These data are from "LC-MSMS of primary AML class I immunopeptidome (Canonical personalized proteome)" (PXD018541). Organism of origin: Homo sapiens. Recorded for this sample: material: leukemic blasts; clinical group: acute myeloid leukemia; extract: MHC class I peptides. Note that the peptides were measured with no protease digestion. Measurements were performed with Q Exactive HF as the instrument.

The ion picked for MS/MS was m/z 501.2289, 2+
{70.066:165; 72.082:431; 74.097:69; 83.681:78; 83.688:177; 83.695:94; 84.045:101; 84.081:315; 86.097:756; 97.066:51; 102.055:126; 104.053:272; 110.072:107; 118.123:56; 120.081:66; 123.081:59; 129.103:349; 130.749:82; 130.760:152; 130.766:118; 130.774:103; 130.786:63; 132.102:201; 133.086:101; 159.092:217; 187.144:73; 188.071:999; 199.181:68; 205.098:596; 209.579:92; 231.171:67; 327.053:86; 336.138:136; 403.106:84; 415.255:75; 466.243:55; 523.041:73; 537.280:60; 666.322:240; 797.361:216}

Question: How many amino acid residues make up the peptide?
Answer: It contains 8 residues.

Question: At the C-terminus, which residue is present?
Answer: W = tryptophan.

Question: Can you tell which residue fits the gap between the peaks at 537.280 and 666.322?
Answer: The spacing of 129.042 matches glutamate (E), whose residue mass is 129.043.

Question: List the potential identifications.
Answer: KAHEAEMW
Estimated confidence: secure

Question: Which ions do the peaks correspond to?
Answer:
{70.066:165 [unknown]; 72.082:431 [unknown]; 74.097:69 [unknown]; 83.681:78 [unknown]; 83.688:177 [unknown]; 83.695:94 [unknown]; 84.045:101 [E-H2O immonium]; 84.081:315 [K-NH3 immonium]; 86.097:756 [unknown]; 97.066:51 [unknown]; 102.055:126 [E immonium]; 104.053:272 [M immonium]; 110.072:107 [H immonium]; 118.123:56 [unknown]; 120.081:66 [unknown]; 123.081:59 [unknown]; 129.103:349 [unknown]; 130.749:82 [unknown]; 130.760:152 [unknown]; 130.766:118 [unknown]; 130.774:103 [unknown]; 130.786:63 [unknown]; 132.102:201 [unknown]; 133.086:101 [unknown]; 159.092:217 [W immonium]; 187.144:73 [unknown]; 188.071:999 [unknown]; 199.181:68 [unknown]; 205.098:596 [y1]; 209.579:92 [unknown]; 231.171:67 [unknown]; 327.053:86 [unknown]; 336.138:136 [y2]; 403.106:84 [unknown]; 415.255:75 [unknown]; 466.243:55 [b4]; 523.041:73 [unknown]; 537.280:60 [b5]; 666.322:240 [b6]; 797.361:216 [b7]}

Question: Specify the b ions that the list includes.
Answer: b4, b5, b6 and b7.

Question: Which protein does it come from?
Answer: Nucleoporin Nup43 (NUP43, Q8NFH3), residues 258 to 265.